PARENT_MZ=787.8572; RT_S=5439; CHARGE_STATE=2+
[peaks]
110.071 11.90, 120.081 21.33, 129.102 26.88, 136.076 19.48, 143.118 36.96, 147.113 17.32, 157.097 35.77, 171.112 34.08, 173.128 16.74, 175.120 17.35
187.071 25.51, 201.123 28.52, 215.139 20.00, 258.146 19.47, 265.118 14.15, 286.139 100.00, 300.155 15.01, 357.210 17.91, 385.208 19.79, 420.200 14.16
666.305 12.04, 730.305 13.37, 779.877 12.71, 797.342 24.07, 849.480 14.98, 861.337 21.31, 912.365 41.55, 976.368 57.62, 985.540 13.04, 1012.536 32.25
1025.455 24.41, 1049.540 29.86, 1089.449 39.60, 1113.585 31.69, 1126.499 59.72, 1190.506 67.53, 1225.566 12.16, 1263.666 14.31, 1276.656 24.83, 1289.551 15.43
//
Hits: no reliable match
Precursor neutral mass: 1573.700 Da

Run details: Cleavage enzyme: trypsin. Run on Q Exactive HF, fragmented with HCD.